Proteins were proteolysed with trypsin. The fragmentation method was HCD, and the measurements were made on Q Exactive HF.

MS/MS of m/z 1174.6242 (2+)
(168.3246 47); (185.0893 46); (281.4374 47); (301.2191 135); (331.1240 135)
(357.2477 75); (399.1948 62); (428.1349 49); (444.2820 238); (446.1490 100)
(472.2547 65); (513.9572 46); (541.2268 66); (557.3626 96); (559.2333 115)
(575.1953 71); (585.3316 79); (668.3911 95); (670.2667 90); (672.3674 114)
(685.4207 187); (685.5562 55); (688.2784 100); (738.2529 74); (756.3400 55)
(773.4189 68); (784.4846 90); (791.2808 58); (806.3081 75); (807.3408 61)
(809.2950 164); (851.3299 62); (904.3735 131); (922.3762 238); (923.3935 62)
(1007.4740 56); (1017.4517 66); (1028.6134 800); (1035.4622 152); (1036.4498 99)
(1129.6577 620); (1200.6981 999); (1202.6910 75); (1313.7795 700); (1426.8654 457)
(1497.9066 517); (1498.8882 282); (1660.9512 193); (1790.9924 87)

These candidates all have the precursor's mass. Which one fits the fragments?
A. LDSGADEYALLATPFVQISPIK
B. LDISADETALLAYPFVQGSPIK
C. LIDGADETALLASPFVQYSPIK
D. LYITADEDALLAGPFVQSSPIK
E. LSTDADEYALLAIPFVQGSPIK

A (LDSGADEYALLATPFVQISPIK). In terms of matched b and y ions, the counts are 17 for A, 2 for B, 2 for C, 2 for D and 2 for E.

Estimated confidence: high
Labelled peaks: int. DSGA 331.1240 | y3 357.2477 | y4 444.2820 | int. PFVQ 472.2547 | b6-H2O 541.2268 | y5 557.3626 | b6 559.2333 | y6-NH3 668.3911 | b7-H2O 670.2667 | int. PFVQIS 672.3674 | y6 685.4207 | b7 688.2784 | y7 784.4846 | b8 851.3299 | b9-H2O 904.3735 | b9 922.3762 | b10-H2O 1017.4517 | y9 1028.6134 | b10 1035.4622 | y10 1129.6577 | y11 1200.6981 | y12 1313.7795 | y13 1426.8654 | y14 1497.9066 | y15 1660.9512